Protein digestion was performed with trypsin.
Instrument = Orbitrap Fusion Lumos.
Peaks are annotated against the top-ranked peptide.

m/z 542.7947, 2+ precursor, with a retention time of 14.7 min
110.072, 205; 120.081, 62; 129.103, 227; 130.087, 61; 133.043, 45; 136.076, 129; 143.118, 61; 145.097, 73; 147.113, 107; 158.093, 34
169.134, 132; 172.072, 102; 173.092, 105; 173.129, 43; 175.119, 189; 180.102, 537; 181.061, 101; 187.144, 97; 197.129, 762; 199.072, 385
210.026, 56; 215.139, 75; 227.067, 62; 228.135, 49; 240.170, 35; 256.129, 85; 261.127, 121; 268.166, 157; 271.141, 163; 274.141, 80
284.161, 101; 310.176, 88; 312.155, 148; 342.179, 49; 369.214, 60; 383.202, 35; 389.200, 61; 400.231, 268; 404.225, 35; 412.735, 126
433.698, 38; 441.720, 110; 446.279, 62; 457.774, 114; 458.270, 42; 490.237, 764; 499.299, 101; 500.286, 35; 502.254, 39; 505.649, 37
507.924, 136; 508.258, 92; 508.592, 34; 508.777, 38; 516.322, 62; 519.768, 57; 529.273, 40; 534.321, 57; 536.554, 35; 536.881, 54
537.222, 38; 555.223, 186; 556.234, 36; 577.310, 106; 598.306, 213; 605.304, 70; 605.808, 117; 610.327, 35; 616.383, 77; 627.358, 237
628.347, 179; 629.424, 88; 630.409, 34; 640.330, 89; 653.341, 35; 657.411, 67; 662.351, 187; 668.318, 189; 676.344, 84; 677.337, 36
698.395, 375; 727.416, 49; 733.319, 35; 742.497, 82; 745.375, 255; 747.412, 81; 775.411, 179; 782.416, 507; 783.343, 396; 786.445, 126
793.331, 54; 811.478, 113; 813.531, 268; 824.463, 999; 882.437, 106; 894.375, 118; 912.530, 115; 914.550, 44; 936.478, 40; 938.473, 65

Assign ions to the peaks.
y1 = 175.119; y3 = 400.231; y4 = 529.273; y5 = 628.347; y6 = 727.416; y7 = 824.463; y7++ = 412.735; b2 = 261.127; y1-NH3 = 158.093; y3-NH3 = 383.202; y5-H2O = 610.327; y7-NH3++ = 404.225; b2-CH4SO = 197.129

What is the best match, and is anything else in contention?
LM(ox)PVVEQPR (secure)

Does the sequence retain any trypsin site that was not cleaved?
No missed cleavages.

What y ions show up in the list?
y1, y3, y4, y5, y6 and y7.